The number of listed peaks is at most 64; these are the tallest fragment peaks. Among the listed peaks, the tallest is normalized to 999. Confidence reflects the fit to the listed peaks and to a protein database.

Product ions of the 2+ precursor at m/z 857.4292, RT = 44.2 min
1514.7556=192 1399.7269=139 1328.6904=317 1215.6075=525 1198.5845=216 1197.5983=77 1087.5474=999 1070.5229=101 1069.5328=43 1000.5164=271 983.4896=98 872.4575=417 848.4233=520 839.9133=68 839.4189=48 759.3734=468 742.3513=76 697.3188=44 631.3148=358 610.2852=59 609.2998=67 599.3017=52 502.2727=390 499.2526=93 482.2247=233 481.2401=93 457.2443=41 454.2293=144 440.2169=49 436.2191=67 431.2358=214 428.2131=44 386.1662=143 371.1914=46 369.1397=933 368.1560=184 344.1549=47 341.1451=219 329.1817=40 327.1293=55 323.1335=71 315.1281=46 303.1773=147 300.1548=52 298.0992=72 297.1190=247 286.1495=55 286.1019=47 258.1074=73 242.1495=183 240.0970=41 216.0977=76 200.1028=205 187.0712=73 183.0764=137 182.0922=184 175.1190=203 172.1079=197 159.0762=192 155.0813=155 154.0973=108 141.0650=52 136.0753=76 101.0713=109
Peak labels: 175.1190 y1, 303.1773 y2, 431.2358 y3, 502.2727 y4, 631.3148 y5, 759.3734 y6, 872.4575 y7, 1000.5164 y8, 1087.5474 y9, 1215.6075 y10, 1328.6904 y11, 1399.7269 y12, 1514.7556 y13, 200.1028 b2, 315.1281 b3, 386.1662 b4, 499.2526 b5, 286.1495 y2-NH3, 742.3513 y6-NH3, 983.4896 y8-NH3, 1069.5328 y9-H2O, 1070.5229 y9-NH3, 1197.5983 y10-H2O, 1198.5845 y10-NH3, 599.3017 y10-H2O^2+, 182.0922 b2-H2O, 183.0764 b2-NH3, 297.1190 b3-H2O, 298.0992 b3-NH3, 368.1560 b4-H2O, 369.1397 b4-NH3, 481.2401 b5-H2O, 482.2247 b5-NH3, 609.2998 b6-H2O, 610.2852 b6-NH3, 697.3188 b7-NH3, 101.0713 a1, 172.1079 a2, 848.4233 p-H2O^2+, 159.0762 internal AN(deam)-CO, 187.0712 internal AN(deam), 216.0977 internal QS, 240.0970 internal QE-H2O, 242.1495 internal LQ, 258.1074 internal QE, 300.1548 internal N(deam)AL, 329.1817 internal LQS, 344.1549 internal QSQ, 371.1914 internal LQE, 428.2131 internal N(deam)ALQ
Best candidate: QAN(deam)ALQSQLQEAQQR - secure
Modifications: deamidation on N3
Molecular formula: C69H116N24O27
Calculated mass: 1712.8442 Da
Matched intensity: 89%
Cleavages seen: 13 of 14
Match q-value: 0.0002
Protein: Aluminum tubes, isoform G (alt, Q960Y8)
Position in protein: 612-626
Neutral mass: 1712.844 Da

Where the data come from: Taxonomy: Drosophila melanogaster. Protein cleavage by trypsin. MS instrument: Q Exactive | fragmentation: HCD.